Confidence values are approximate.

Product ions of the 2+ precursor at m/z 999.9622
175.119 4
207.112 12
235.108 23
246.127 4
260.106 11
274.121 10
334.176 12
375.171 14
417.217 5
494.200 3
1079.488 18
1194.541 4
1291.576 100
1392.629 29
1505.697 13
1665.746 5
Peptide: AYVC[+57.0215]LTPDSTNTETEAAR
How sure: 0.90
Other possibilities: none found
Modifications: carbamidomethylation on C4; Calculated monoisotopic mass: 1997.9000 Da; Mass error: +4.9 ppm; Backbone bonds with an ion: 8 of 17; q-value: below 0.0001; Precursor neutral mass: 1997.910 Da; Order taken from the database: A1-Y2, S9-A17
Annotation: y1 175.119, a2 207.112, b2 235.108, C[+57.0215]L-CO internal 246.127, VC[+57.0215] internal 260.106, C[+57.0215]L internal 274.121, b3 334.176, C[+57.0215]LT internal 375.171, b4 494.200, y10 1079.488, y11 1194.541, y12 1291.576, y13 1392.629, y14 1505.697, y15 1665.746

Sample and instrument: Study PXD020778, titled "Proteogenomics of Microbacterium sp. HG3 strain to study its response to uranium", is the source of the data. Sampled organism(s): Microbacterium sp. The sample: strain: HG3. Enzyme: trypsin. MS used: Q Exactive HF.